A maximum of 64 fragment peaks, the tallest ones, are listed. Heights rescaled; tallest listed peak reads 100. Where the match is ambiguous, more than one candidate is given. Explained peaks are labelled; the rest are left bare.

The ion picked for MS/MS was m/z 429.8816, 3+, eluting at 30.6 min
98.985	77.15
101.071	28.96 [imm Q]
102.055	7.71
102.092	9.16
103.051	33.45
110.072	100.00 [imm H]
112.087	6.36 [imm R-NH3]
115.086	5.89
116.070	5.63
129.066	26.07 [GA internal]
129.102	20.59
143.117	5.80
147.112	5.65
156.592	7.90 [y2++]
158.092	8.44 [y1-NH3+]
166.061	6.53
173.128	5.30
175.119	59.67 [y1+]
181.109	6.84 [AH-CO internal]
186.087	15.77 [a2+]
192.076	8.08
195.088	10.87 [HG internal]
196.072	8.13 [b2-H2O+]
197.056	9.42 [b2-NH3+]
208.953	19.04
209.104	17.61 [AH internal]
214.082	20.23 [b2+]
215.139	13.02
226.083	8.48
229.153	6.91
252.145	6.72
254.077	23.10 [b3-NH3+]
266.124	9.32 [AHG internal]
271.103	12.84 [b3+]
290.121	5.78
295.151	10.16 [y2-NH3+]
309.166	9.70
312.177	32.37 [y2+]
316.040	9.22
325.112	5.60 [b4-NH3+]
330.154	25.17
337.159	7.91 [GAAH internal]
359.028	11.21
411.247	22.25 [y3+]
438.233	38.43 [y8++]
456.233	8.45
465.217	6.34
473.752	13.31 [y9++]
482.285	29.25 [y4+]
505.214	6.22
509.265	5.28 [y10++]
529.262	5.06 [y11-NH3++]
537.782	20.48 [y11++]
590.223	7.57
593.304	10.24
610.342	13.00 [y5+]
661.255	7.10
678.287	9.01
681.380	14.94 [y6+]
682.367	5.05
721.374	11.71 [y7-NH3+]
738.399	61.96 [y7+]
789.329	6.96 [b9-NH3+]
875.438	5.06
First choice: (+27.99)-GQGAAHGAQAVHR (probable)
Elemental formula: C52H82N22O17
Theoretical neutral mass: 1286.6228 Da
Mass error: +0.1 ppm
Intensity explained: 64%
Cleavages seen: 11 of 12
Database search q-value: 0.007
Protein: Large ribosomal subunit protein uL3 (rplC, A0QSD1)
Protein's organism: Mycolicibacterium smegmatis

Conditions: organism=Mycolicibacterium smegmatis MC2 155. Sample details: strain: MC2155; treatment: anti-FLAG co-immunoprecipitation. The protease used was trypsin. Note that the instrument was Q Exactive.